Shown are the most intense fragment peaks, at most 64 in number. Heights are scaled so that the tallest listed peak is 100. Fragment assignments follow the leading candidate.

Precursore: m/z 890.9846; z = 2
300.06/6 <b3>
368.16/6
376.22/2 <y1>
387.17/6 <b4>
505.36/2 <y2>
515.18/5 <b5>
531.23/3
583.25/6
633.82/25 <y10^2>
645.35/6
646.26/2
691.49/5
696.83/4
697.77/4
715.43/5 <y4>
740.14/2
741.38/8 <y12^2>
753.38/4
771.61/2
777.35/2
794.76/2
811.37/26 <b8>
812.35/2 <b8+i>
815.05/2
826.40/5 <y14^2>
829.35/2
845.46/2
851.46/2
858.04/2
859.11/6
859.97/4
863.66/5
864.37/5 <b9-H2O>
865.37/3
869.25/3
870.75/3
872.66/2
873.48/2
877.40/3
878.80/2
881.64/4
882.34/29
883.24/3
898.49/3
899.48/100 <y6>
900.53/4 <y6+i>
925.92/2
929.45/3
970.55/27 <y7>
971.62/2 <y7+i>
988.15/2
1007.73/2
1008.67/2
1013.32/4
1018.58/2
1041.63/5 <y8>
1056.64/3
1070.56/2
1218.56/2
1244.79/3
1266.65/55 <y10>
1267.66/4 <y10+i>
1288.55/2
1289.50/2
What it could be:
* [+42.0106]-SAVSQPQAAPSPLEK[+229.1629]	confident, 99%
Modifications: acetylation on the N-terminus and a TMT 6/10/11-plex tag on K15 | Elemental formula: C75[13C]4H130N19[15N]O26 | Explained intensity: 64% | Cleavages seen: 10 of 14 | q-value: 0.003 | Source protein: Actin-binding LIM protein 2 (ABLIM2, Q6H8Q1) | Species: Homo sapiens

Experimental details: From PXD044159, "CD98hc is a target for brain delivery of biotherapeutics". The specimen is from Homo sapiens. The digest was prepared with trypsin. For these measurements the instrument was Orbitrap Fusion and fragmentation was done by CID. Low-resolution MS/MS; allow 0.5 m/z on fragment masses.